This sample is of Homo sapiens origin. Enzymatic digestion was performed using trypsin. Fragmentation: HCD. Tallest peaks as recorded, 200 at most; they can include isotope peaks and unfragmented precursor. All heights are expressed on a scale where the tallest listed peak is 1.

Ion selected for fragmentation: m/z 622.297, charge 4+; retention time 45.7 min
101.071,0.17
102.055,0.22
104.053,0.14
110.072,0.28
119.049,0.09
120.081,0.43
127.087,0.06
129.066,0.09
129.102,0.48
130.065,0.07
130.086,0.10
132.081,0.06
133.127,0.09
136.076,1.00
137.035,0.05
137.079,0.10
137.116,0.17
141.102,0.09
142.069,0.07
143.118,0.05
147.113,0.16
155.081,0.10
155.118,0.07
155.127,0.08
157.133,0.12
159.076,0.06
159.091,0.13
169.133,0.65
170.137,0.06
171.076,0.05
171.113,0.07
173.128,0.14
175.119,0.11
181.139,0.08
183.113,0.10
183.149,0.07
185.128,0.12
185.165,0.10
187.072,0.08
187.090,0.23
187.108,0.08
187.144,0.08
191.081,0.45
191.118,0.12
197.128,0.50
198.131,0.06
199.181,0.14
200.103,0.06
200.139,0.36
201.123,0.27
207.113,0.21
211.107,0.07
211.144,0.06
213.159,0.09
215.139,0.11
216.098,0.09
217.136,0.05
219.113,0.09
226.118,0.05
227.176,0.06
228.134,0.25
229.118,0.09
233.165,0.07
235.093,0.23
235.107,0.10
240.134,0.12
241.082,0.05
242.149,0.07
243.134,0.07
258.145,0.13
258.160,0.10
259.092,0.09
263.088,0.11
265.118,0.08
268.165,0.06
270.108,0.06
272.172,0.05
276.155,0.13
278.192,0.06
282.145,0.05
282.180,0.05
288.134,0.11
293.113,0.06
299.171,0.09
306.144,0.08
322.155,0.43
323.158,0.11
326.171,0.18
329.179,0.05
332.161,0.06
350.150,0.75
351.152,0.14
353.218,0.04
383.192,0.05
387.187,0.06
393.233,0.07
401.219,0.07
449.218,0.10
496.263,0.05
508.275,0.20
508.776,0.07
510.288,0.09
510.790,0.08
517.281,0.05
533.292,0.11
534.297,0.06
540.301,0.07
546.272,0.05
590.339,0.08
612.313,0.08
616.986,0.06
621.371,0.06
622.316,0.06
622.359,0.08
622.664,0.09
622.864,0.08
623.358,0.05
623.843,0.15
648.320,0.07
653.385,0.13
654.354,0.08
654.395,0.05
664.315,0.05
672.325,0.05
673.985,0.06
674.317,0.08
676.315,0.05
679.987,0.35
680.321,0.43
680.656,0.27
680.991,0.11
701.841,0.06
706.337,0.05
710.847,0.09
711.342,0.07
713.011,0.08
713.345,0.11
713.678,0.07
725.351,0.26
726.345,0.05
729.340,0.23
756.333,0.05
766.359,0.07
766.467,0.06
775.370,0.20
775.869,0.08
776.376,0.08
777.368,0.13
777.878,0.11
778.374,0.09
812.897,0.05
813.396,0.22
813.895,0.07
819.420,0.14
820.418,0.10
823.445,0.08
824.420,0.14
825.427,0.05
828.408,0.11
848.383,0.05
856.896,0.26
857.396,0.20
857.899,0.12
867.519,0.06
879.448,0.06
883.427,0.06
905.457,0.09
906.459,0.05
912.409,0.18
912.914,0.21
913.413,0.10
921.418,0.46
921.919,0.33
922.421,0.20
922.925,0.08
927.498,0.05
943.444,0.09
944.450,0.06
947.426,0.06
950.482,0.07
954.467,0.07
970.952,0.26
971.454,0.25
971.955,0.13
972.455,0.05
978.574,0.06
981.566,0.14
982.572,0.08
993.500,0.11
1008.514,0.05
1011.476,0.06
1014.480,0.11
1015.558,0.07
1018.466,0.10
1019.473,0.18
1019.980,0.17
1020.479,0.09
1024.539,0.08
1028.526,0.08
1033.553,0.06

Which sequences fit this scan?
YWVPVEYEEEEKKEDKEEK - 99%

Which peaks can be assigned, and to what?
147.113 y1, 276.155 y2, 533.292 y4, 648.320 y5, 777.368 y6, 905.457 y7, 1033.553 y8, 517.281 y8 2+, 710.847 y11 2+, 775.370 y12 2+, 856.896 y13 2+, 921.418 y14 2+, 970.952 y15 2+, 1019.473 y16 2+, 679.987 y16 3+, 713.011 y17 3+, 350.150 b2, 449.218 b3, 546.272 b4, 129.102 y1-H2O, 130.086 y1-NH3, 258.145 y2-H2O, 387.187 y3-H2O, 508.275 y8-H2O 2+, 701.841 y11-H2O 2+, 766.359 y12-H2O 2+, 848.383 y13-NH3 2+, 912.409 y14-H2O 2+, 322.155 a2, 326.171 internal PVE, 102.055 E immonium, 136.076 Y immonium, 159.091 W immonium, 137.079 Y immonium 13C, 323.158 a2 13C, 351.152 b2 13C, 508.776 y8-H2O 2+ 13C, 534.297 y4 13C, 680.321 y16 3+ 13C, 680.656 y16 3+ 13C2, 680.991 y16 3+ 13C3, 711.342 y11 2+ 13C, 713.345 y17 3+ 13C, 713.678 y17 3+ 13C2, 775.869 y12 2+ 13C, 776.376 y12 2+ 13C2, 778.374 y6 13C, 857.396 y13 2+ 13C, 857.899 y13 2+ 13C2, 906.459 y7 13C, 912.914 y14-H2O 2+ 13C, 913.413 y14-H2O 2+ 13C2, 921.919 y14 2+ 13C, 922.421 y14 2+ 13C2, 922.925 y14 2+ 13C3, 971.454 y15 2+ 13C, 971.955 y15 2+ 13C2, 972.455 y15 2+ 13C3, 1019.980 y16 2+ 13C, 1020.479 y16 2+ 13C2

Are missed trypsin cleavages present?
Count: 3. Location: after K12, K13 and K16.

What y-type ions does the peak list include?
y1, y2, y4, y5, y6, y7, y8, y11, y12, y13, y14, y15, y16 and y17.

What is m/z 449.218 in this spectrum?
The peak at m/z 449.218 belongs to b3, i.e. the first 3 residues (YWV), charge 1+.

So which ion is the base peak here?
That's Y immonium at m/z 136.076, in other words the immonium ion of tyrosine.